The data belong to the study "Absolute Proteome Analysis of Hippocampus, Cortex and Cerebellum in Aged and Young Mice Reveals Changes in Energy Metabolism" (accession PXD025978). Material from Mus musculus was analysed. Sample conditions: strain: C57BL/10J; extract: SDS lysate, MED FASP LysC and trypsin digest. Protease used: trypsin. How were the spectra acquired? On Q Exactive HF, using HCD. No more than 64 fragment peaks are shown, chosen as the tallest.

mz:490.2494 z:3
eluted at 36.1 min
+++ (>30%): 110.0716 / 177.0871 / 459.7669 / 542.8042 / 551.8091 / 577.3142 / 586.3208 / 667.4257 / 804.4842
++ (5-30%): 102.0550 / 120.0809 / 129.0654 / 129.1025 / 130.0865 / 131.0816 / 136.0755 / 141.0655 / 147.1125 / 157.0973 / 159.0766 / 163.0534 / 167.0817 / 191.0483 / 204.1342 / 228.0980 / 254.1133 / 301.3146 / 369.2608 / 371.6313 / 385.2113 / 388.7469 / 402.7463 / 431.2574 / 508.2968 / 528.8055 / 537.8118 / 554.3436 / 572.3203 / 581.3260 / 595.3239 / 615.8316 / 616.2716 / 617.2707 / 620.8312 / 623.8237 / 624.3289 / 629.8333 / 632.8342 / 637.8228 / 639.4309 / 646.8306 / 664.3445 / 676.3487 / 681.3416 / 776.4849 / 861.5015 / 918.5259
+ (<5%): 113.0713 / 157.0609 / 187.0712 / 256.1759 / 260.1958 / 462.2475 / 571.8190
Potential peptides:
#1 RVLGQLHGGPSSCSA | 0.99
Explained intensity: 65%; Backbone bonds with an ion: 11 of 14; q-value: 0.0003; Order taken from the database: R1-V2, G4-Q5, S14-A15
Peak identities: y2 (177.0871), b2 (256.1759), b3 (369.2608), b5 (554.3436), b6 (667.4257), b7 (804.4842), b7^2 (402.7463), b8 (861.5015), b8^2 (431.2574), b9 (918.5259), b9^2 (459.7669), b10^2 (508.2968), b11^2 (551.8091), b12^2 (595.3239), b13^2 (646.8306), y2-H2O (159.0766), b2-NH3^2 (120.0809), b11-H2O^2 (542.8042), b12-H2O^2 (586.3208), b13-H2O^2 (637.8228), b14-H2O^2 (681.3416), a6 (639.4309), a7 (776.4849), internal-SC-CO (163.0534), internal-SC (191.0483), imm(H) (110.0716)